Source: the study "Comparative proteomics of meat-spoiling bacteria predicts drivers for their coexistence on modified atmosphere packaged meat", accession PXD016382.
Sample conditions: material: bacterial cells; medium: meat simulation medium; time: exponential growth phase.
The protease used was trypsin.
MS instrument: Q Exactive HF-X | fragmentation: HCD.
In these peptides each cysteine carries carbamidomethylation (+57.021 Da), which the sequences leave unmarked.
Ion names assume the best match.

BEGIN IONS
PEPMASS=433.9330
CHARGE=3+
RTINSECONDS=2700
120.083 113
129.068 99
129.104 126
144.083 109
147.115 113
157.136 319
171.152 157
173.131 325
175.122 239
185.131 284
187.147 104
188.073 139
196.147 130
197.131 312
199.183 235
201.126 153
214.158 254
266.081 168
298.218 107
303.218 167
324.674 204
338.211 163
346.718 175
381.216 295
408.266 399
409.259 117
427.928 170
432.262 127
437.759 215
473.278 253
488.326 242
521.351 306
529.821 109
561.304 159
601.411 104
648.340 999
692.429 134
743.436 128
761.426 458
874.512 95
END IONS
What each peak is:
y1 +K	147.115
y6	761.426
y6²⁺	381.216
y7 +L	874.512
y7²⁺	437.759
y8²⁺ +A	473.278
y9²⁺ +L	529.821
y1-H2O	129.104
b4-H2O	408.266
b5-H2O	521.351
a2	214.158
parent-H2O³⁺	427.928
LAL internal	298.218
Peptide call: [+43.0058]-VVLALTDERIK, 85%; else other, 15%
Calculated mass: 1298.7558 Da | Mass error: +16.4 ppm | Intensity explained: 34% | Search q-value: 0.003 | Species: Carnobacterium maltaromaticum | Measured neutral mass: 1298.777 Da | Order taken from the database: V1-V2, T6-I10